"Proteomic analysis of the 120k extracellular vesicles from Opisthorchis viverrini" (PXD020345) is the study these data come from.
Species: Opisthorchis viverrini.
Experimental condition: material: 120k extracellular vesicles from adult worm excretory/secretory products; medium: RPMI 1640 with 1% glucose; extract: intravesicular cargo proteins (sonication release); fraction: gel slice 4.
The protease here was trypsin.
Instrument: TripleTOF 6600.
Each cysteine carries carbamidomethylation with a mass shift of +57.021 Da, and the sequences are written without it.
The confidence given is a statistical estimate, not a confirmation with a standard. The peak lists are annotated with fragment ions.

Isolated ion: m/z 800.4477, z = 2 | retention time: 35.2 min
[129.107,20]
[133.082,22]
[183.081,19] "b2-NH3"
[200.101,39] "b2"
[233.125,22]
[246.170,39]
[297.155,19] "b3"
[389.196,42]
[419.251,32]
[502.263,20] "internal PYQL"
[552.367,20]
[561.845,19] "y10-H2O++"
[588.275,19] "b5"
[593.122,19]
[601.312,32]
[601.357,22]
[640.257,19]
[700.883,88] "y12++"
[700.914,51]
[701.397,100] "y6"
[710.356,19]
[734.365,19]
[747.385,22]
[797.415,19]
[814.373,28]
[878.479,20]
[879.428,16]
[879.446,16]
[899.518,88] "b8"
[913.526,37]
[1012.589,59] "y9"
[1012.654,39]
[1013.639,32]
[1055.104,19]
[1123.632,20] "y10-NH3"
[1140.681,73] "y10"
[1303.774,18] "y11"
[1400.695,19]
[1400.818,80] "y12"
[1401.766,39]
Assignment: AQPYQLVVNVIEAR
Estimated confidence: probable
PTMs: none
Monoisotopic mass: 1598.8780 Da
Error: +1.8 ppm
Protein match: C2 domain protein (X801_05577, A0A1S8WVW0)